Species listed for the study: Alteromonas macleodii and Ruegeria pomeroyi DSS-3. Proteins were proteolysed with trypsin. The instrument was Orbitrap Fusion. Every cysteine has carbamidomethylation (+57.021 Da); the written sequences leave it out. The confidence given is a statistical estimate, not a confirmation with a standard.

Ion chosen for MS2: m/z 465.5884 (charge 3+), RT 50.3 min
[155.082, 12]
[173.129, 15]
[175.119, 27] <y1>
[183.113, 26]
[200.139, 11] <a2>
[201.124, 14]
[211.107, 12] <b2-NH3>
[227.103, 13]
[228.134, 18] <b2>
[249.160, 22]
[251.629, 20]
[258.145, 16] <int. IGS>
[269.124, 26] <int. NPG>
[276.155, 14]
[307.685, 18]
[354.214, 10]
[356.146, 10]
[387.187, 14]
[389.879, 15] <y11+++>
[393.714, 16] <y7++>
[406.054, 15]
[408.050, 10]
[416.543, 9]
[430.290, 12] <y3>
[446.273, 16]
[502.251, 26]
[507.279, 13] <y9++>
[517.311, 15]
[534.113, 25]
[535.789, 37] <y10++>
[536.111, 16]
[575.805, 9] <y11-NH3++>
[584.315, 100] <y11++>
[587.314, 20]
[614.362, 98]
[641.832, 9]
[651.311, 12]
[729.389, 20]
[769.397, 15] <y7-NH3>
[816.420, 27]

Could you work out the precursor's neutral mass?
(m/z − 1.00728) × 3 = 1393.743 Da.

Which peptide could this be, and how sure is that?
INPGNIGSPDRVR
P(correct): 99%
Further peaks fit a co-eluting peptide: ISDPASIAR [z=2] - b2 201.124, y4 446.273, y5 517.311, y6 614.362, y7 729.389, y8 816.420